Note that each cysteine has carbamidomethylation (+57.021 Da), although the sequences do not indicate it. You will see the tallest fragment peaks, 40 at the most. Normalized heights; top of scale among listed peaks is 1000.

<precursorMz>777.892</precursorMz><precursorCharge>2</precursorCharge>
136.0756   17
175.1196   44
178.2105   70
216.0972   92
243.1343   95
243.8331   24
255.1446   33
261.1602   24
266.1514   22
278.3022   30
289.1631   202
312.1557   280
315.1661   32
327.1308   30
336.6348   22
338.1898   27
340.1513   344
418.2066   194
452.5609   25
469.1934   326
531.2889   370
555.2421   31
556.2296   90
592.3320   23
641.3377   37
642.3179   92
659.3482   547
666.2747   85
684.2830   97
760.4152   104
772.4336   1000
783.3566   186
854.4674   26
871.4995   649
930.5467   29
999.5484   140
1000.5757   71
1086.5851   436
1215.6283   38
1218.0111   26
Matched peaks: 175.1196 y1 | 216.0972 int. SQ | 243.1343 int. IE | 289.1631 y2 | 312.1557 a3 | 315.1661 int. SQV | 340.1513 b3 | 418.2066 y3 | 469.1934 b4 | 531.2889 y4 | 556.2296 b5 | 641.3377 y5-H2O | 642.3179 y5-NH3 | 659.3482 y5 | 666.2747 b6-H2O | 684.2830 b6 | 772.4336 y6 | 783.3566 b7 | 854.4674 y7-NH3 | 871.4995 y7 | 999.5484 y8 | 1086.5851 y9 | 1215.6283 y10
Best hit: [-17.0265]-QDIESQVLQLENR - very high
Modifications: cyclisation to pyroglutamate on the N-terminus
Molecular formula: C65H107N19O25
Monoisotopic mass: 1553.7686 Da
Intensity explained: 90%
Cleavages seen: 10 of 12
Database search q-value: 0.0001
Source protein: Beta-1,3-glucosyltransferase isoform X2 (LOC113508822, A0A7E5X3H9)
Residues: 47-59
Neutral mass: 1553.769 Da

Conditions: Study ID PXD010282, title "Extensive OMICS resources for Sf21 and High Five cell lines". The study's record names Spodoptera frugiperda and Trichoplusia ni. Sample conditions: strain: High Five; material: cells; extract: tryptic peptides, high pH reversed-phase prefractionated; method: MaxQuant Andromeda peak list, HCD FTMS. Proteins were cut into peptides with trypsin. Charge deconvolution was applied to those fragments whose charge was readable.